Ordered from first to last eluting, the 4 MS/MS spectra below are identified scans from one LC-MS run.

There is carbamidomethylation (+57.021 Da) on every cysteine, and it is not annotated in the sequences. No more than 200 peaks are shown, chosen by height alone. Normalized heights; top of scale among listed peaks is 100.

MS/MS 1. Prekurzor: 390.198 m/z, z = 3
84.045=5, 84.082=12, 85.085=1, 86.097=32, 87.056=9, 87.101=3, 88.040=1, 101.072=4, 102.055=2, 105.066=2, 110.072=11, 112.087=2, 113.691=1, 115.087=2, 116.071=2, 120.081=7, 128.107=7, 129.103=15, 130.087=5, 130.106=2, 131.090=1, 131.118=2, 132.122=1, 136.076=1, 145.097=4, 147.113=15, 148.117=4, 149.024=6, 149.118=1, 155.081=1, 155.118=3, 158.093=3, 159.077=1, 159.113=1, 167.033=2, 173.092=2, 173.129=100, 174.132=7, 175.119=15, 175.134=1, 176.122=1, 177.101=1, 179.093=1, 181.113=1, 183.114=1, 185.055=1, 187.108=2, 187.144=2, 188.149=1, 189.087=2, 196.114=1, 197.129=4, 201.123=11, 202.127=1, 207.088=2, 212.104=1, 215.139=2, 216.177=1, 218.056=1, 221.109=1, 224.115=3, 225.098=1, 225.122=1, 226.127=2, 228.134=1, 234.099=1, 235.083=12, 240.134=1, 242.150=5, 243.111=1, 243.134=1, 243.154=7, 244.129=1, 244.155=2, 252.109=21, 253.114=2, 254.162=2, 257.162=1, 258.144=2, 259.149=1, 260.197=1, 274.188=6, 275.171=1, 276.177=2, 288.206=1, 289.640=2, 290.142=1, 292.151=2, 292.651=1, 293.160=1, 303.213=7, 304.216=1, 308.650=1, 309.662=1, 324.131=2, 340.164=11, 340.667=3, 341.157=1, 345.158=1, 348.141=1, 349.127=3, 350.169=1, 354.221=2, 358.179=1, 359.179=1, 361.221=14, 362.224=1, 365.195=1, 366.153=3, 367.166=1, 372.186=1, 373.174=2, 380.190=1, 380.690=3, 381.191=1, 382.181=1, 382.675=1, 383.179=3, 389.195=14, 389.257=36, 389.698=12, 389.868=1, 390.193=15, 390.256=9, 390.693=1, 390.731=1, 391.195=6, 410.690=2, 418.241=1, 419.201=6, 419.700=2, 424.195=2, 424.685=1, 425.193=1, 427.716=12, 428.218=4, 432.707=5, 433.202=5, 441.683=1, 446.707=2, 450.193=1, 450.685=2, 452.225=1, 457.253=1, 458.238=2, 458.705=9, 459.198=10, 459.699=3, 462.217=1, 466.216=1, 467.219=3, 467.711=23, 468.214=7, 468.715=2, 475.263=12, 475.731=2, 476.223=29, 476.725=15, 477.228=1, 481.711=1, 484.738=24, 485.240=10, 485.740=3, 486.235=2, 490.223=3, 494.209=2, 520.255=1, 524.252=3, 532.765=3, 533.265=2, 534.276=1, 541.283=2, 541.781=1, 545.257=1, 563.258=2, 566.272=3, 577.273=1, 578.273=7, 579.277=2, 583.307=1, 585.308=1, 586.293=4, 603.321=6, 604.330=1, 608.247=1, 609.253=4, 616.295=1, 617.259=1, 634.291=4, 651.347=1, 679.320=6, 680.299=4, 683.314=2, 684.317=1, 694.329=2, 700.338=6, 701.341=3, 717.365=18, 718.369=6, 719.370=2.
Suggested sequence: SINHNQNSVR
Assignment confidence: 0.99
Theoretical neutral mass: 1167.5745 Da; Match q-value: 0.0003
Ion assignments: 173.129: a(2), 86.097: imm(L/I), 476.223: y(8)-NH3²⁺, 484.738: y(8)²⁺, 252.109: int(NH), 717.365: y(6), 175.119: y(1), 476.725: y(8)-NH3²⁺ isotope, 361.221: y(3), 427.716: y(7)²⁺, 475.263: y(4), 110.072: imm(H), 201.123: b(2), 485.240: y(8)²⁺ isotope, 87.056: imm(N), 174.132: a(2) isotope, 700.338: y(6)-NH3, 274.188: y(2), 419.201: y(7)-NH3²⁺, 718.369: y(6) isotope, 603.321: y(5), 84.045: imm(Q-NH3), 428.218: y(7)²⁺ isotope, 586.293: y(5)-NH3, 101.072: imm(Q), 485.740: y(8)²⁺ 2nd isotope, 224.115: int(NH-CO), 532.765: y(9)-NH3²⁺, 87.101: imm(L/I) isotope, 566.272: b(5), 701.341: y(6)-NH3 isotope, 158.093: y(1)-NH3, 366.153: int(NHN), 541.283: y(9)²⁺, 458.238: y(4)-NH3, 253.114: int(NH) isotope, 533.265: y(9)-NH3²⁺ isotope, 187.108: int(SV), 475.731: y(8)-H2O²⁺, 694.329: b(6), 494.209: int(NHNQ), 112.087: imm(R-NH3), 419.700: y(7)-NH3²⁺ isotope, 719.370: y(6) 2nd isotope, 257.162: y(2)-NH3, 541.781: y(9)²⁺ isotope, 604.330: y(5) isotope, 477.228: y(8)-NH3²⁺ 2nd isotope, 159.113: int(SV-CO), 362.224: y(3) isotope, 365.195: int(INH), 452.225: b(4), 293.160: y(5)-H2O²⁺, 202.127: b(2) isotope, 175.134: a(2) 2nd isotope, 176.122: y(1) isotope, 243.111: int(NQ), 457.253: y(4)-H2O, 585.308: y(5)-H2O, 183.114: b(2)-H2O, 228.134: int(IN), 181.113: y(3)²⁺

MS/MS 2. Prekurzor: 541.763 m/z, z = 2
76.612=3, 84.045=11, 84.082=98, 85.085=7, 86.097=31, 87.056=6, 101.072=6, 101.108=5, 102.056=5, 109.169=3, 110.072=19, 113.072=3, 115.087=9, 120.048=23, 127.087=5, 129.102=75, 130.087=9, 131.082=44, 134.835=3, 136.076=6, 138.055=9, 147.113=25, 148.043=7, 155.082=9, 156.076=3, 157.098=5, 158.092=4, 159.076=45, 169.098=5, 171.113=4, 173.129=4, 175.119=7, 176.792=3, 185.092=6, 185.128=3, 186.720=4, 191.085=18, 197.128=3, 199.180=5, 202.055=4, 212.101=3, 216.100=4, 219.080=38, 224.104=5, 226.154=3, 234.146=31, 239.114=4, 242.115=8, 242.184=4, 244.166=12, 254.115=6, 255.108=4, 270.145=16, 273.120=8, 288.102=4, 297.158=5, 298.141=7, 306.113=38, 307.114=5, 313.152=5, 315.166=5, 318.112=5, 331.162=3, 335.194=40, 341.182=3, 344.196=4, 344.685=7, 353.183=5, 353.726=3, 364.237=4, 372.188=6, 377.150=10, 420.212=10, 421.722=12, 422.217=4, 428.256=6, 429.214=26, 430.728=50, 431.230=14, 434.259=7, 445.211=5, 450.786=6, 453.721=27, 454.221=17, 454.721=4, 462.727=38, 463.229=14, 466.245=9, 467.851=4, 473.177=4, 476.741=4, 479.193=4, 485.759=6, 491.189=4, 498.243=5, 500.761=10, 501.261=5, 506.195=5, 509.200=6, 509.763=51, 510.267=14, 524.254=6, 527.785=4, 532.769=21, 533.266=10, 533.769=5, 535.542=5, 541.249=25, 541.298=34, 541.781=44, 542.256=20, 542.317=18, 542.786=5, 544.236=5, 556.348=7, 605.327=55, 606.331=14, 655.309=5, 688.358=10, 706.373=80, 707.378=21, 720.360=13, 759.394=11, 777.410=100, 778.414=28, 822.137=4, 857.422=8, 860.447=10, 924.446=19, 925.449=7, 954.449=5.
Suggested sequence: SAM[Oxidation]ATGNVTSK
Assignment confidence: 0.99
Theoretical neutral mass: 1081.5074 Da; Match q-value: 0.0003
Ion assignments: 777.410: y(8), 84.082: imm(K-NH3), 706.373: y(7), 129.102: y(1)-H2O, 605.327: y(6), 509.763: precursor-CH4SO²⁺, 430.728: y(9)-CH4SO²⁺, 159.076: b(2), 131.082: a(2), 335.194: y(3), 219.080: int(AM[Oxidation]), 306.113: b(3), 462.727: y(9)²⁺, 234.146: y(2), 778.414: y(8) isotope, 453.721: y(9)-H2O²⁺, 147.113: y(1), 707.378: y(7) isotope, 924.446: y(9), 191.085: int(AM[Oxidation]-CO), 454.221: y(9)-H2O²⁺ isotope, 463.229: y(9)²⁺ isotope, 606.331: y(6) isotope, 431.230: y(9)-CH4SO²⁺ isotope, 510.267: precursor-CH4SO²⁺ isotope, 759.394: y(8)-H2O, 377.150: b(4), 860.447: y(9)-CH4SO, 688.358: y(7)-H2O, 130.087: y(1)-NH3, 466.245: y(10)-CH4SO²⁺, 242.115: b(3)-CH4SO, 273.120: int(TGN), 925.449: y(9) isotope, 434.259: y(4), 344.685: y(7)-H2O²⁺, 85.085: imm(K-NH3) isotope, 87.056: imm(N), 372.188: int(TGNV), 297.158: int(NVT-H2O), 498.243: y(10)²⁺, 315.166: int(NVT), 101.108: imm(K), 313.152: b(4)-CH4SO, 307.114: b(3) isotope, 255.108: int(TGN-H2O), 454.721: y(9)-H2O²⁺ 2nd isotope, 288.102: b(3)-H2O

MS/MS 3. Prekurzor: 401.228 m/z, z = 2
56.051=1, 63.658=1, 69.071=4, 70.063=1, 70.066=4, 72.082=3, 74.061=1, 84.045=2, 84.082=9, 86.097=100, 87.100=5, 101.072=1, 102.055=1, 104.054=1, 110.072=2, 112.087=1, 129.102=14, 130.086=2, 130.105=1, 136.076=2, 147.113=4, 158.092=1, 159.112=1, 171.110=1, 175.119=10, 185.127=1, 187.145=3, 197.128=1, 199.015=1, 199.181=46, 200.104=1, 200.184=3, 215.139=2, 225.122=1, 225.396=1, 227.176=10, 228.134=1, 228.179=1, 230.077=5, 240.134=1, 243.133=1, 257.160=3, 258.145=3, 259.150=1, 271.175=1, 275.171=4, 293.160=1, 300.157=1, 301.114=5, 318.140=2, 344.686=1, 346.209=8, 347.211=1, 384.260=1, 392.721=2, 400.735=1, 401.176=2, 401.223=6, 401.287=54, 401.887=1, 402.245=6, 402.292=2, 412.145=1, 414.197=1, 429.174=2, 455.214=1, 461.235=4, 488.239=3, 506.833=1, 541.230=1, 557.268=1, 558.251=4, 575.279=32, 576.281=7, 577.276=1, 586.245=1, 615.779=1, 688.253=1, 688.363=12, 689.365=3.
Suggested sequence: IINDAQK
Assignment confidence: 0.99
Theoretical neutral mass: 800.4392 Da; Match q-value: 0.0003
Ion assignments: 86.097: imm(L/I), 199.181: a(2), 575.279: y(5), 129.102: y(1)-H2O, 688.363: y(6), 227.176: b(2), 84.082: imm(K-NH3), 346.209: y(3), 576.281: y(5) isotope, 301.114: int(NDA), 230.077: int(ND), 87.100: imm(L/I) isotope, 147.113: y(1), 275.171: y(2), 461.235: y(4), 558.251: y(5)-NH3, 258.145: y(2)-NH3, 200.184: a(2) isotope, 257.160: y(2)-H2O, 689.365: y(6) isotope, 84.045: imm(Q-NH3), 429.174: int(NDAQ), 130.086: y(1)-NH3, 101.072: imm(Q), 344.686: y(6)²⁺, 414.197: int(INDA), 200.104: int(AQ), 228.179: b(2) isotope, 347.211: y(3) isotope, 228.134: int(IN), 557.268: y(5)-H2O, 130.105: y(1)-H2O isotope, 259.150: y(2)-NH3 isotope

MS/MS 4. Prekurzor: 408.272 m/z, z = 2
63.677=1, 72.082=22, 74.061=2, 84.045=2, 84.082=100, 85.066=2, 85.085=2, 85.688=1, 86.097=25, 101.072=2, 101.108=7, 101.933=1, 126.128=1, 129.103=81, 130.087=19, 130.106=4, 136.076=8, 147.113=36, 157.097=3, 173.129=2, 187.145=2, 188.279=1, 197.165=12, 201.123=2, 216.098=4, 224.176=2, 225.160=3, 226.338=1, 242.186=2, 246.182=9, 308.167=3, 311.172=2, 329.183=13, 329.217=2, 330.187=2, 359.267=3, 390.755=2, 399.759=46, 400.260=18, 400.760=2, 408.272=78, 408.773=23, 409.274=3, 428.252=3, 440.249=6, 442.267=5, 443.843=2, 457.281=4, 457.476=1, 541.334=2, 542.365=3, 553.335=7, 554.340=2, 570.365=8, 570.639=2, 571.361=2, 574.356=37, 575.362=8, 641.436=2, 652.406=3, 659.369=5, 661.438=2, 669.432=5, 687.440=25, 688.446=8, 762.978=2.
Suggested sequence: KLSQLVK
Assignment confidence: 0.99
Theoretical neutral mass: 814.5276 Da; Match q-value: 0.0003
Ion assignments: 84.082: imm(K-NH3), 129.103: y(1)-H2O, 408.272: precursor²⁺, 399.759: precursor-NH3²⁺, 574.356: y(5), 147.113: y(1), 687.440: y(6), 86.097: imm(L/I), 408.773: precursor²⁺ isotope, 72.082: imm(V), 130.087: y(1)-NH3, 400.260: precursor-NH3²⁺ isotope, 329.183: int(LSQ), 246.182: y(2), 575.362: y(5) isotope, 688.446: y(6) isotope, 570.365: b(5), 101.108: a(1), 553.335: b(5)-NH3, 440.249: b(4)-NH3, 669.432: b(6), 442.267: int(LSQL), 216.098: int(SQ), 130.106: y(1)-H2O isotope, 457.281: b(4), 652.406: b(6)-NH3, 359.267: y(3), 225.160: b(2)-NH3, 428.252: int(SQLV), 542.365: a(5), 409.274: precursor²⁺ 2nd isotope, 85.085: imm(K-NH3) isotope, 101.072: imm(Q), 84.045: imm(Q-NH3), 242.186: b(2), 554.340: b(5)-NH3 isotope, 329.217: b(3), 400.760: precursor-NH3²⁺ 2nd isotope, 311.172: int(LSQ-H2O), 224.176: b(2)-H2O, 330.187: int(LSQ) isotope, 641.436: a(6), 173.129: int(LS-CO), 201.123: int(LS)

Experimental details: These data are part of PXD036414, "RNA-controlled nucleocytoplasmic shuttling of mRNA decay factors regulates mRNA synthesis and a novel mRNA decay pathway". Source species: Saccharomyces cerevisiae. The sample: treatment: anti-FLAG pull-down (bait Xrn1-FLAG); extract: SDS-PAGE in-gel tryptic digest. The protease used was trypsin. Acquisition: HCD on Q Exactive.